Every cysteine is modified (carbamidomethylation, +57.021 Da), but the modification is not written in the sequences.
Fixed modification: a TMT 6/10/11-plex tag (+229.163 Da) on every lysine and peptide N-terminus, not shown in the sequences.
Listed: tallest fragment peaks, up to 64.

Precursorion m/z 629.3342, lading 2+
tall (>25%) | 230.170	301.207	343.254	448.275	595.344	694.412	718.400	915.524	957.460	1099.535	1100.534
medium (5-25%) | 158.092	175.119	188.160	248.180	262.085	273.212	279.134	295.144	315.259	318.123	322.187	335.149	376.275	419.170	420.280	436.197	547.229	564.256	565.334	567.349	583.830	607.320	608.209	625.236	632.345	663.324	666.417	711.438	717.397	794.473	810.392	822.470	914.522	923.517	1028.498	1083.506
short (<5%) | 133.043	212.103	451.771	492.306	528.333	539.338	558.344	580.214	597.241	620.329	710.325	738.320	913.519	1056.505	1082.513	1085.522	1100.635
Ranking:
1. AFFVQTCR	almost certain, 99%
Mods: only the fixed ones; Bonds covered: 7 of 7; Precursor neutral mass: 1256.654 Da; Cleavage: one end was not made by the enzyme
Ions assigned: 133.043 (imm C(cam)), 158.092 (y1-NH3), 175.119 (y1), 230.170 (intact tag), 273.212 (a1), 301.207 (b1), 318.123 (y2-NH3), 335.149 (y2), 419.170 (y3-NH3), 420.280 (a2), 436.197 (y3), 448.275 (b2), 547.229 (y4-NH3), 564.256 (y4), 567.349 (a3), 595.344 (b3), 620.329 (precursor-H2O 2+), 663.324 (y5), 666.417 (a4), 694.412 (b4), 794.473 (a5), 810.392 (y6), 822.470 (b5), 923.517 (b6), 957.460 (y7)

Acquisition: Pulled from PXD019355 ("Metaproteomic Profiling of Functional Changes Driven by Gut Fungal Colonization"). Source species: Mus musculus. The sample: material: jejunal tissue. Digestion: trypsin. Acquired on Orbitrap Fusion Lumos with HCD.